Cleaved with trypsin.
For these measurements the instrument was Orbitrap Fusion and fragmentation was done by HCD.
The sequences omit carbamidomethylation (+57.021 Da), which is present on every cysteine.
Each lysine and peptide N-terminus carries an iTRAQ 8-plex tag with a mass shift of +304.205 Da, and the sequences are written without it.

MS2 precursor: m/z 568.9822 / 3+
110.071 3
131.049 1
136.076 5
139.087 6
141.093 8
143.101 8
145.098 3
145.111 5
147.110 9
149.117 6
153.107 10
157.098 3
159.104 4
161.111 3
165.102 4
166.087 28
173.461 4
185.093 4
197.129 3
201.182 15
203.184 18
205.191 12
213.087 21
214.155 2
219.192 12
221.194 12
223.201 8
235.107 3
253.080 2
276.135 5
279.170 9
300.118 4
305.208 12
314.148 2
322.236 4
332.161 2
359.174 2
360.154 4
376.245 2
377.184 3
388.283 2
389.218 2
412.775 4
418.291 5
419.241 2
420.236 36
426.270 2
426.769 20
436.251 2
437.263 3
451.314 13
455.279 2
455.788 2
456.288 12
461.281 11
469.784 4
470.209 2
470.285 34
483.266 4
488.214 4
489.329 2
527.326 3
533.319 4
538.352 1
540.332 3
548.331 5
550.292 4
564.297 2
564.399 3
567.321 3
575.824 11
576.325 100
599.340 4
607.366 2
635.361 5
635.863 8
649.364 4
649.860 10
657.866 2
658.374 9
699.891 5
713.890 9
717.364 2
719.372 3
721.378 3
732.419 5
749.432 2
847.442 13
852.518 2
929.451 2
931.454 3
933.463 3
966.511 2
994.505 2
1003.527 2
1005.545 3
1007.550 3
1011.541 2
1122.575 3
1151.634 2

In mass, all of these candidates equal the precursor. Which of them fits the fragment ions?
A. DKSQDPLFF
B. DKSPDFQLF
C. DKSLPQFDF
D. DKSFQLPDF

B fits best.

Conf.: high, 99%
Peak labels:
166.087 y1
279.170 y2
300.118 internal SPD
305.208 tag ion
360.154 internal PDF
389.218 y3-H2O
420.236 b1
426.769 b2(2+)
461.281 b3-H2O(2+)
470.285 b3(2+)
488.214 internal PDFQ
567.321 b5-H2O(2+)
576.325 b5(2+)
649.860 b6(2+)
713.890 b7(2+)
732.419 internal KSPD
1151.634 b5